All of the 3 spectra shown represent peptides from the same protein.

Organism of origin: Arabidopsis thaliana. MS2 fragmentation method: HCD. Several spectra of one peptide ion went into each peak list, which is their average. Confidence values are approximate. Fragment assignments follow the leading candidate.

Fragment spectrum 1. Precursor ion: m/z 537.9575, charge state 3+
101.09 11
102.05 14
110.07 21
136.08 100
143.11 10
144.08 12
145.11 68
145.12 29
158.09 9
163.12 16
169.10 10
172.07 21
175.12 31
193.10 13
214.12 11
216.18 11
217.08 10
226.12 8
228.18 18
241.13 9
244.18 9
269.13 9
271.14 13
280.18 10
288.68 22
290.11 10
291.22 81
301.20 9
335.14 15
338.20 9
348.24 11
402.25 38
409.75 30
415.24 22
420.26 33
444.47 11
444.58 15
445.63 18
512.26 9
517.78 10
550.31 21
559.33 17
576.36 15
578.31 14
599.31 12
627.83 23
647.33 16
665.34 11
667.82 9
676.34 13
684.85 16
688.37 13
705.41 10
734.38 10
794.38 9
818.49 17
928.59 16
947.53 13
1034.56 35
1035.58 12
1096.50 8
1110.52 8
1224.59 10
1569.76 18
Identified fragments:
291.22 → y1 +K[iTRAQ4plex]
420.26 → y2 +E
576.36 → y3 +R
288.68 → y3(2+)
705.41 → y4 +E
818.49 → y5 +I
409.75 → y5(2+)
947.53 → y6 +E
1034.56 → y7 +S
517.78 → y7(2+)
599.31 → y8(2+) +Y
627.83 → y9(2+) +G
684.85 → y10(2+) +N
244.18 → b1 +[iTRAQ4plex]-V
415.24 → b3 +NG
578.31 → b4 +Y
665.34 → b5 +S
794.38 → b6 +E
402.25 → y2-H2O
559.33 → y3-NH3
688.37 → y4-NH3
647.33 → b5-H2O
216.18 → a1
550.31 → a4
144.08 → internal-NG-CO
172.07 → internal-NG
217.08 → internal-SE
335.14 → internal-NGY
102.05 → Imm-E
136.08 → Imm-Y
145.11 → intact tag
1035.58 → y7 iso1
Shortlist:
* [iTRAQ4plex]-VNGYSEIEREK[iTRAQ4plex] (firm, 99%)

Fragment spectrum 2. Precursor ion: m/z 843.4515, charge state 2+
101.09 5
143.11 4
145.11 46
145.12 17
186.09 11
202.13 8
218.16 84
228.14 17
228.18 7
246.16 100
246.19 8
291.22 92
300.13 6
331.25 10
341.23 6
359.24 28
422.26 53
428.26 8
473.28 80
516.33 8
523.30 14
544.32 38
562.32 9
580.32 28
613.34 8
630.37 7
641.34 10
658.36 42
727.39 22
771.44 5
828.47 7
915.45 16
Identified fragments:
291.22 → y1 +K[iTRAQ4plex]
422.26 → y2 +M
523.30 → y3 +T
580.32 → y4 +G
727.39 → y5 +F
915.45 → y7 +GM
246.16 → b1 +[iTRAQ4plex]-T
359.24 → b2 +I
473.28 → b3 +N
544.32 → b4 +A
658.36 → b5 +N
771.44 → b6 +I
828.47 → b7 +G
562.32 → y4-H2O
341.23 → b2-H2O
641.34 → b5-NH3
218.16 → a1
331.25 → a2
516.33 → a4
630.37 → a5
186.09 → internal-NA
300.13 → internal-NAN
145.11 → intact tag
Shortlist:
* [iTRAQ4plex]-TINANIGMFGTMK[iTRAQ4plex] (firm, 99%)

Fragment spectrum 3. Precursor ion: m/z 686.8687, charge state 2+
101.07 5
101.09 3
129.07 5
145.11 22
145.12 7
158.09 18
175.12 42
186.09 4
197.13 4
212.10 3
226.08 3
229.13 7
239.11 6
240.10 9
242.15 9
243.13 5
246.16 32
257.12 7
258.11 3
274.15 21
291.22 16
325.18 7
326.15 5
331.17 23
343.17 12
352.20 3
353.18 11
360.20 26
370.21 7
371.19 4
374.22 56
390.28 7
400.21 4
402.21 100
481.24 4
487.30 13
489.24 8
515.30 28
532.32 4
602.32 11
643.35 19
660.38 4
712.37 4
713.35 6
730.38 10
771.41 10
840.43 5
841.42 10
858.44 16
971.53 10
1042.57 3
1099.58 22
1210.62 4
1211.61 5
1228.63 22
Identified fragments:
175.12 → y1 +R
246.16 → y2 +A
360.20 → y3 +N
489.24 → y4 +E
602.32 → y5 +L
730.38 → y6 +Q
858.44 → y7 +Q
971.53 → y8 +I
1042.57 → y9 +A
1099.58 → y10 +G
274.15 → b1 +[iTRAQ4plex]-E
331.17 → b2 +G
402.21 → b3 +A
515.30 → b4 +I
643.35 → b5 +Q
771.41 → b6 +Q
158.09 → y1-NH3
229.13 → y2-NH3
343.17 → y3-NH3
712.37 → y6-H2O
713.35 → y6-NH3
840.43 → y7-H2O
841.42 → y7-NH3
374.22 → a3
487.30 → a4
129.07 → internal-GA
186.09 → internal-NA
242.15 → internal-IQ
243.13 → internal-LE
257.12 → internal-QQ
353.18 → internal-QLE-H2O
370.21 → internal-IQQ
371.19 → internal-QLE
101.07 → Imm-Q
145.11 → intact tag
Shortlist:
* [iTRAQ4plex]-EGAIQQLENAR (firm, 99%)

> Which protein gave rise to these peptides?
ATP synthase subunit b, chloroplastic (atpF, P56759).

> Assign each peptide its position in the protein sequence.
EGAIQQLENAR (72-82), VNGYSEIEREK (97-107), TINANIGMFGTMK (168-180).

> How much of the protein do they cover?
Residue count: 35 covered of 184 total (19%).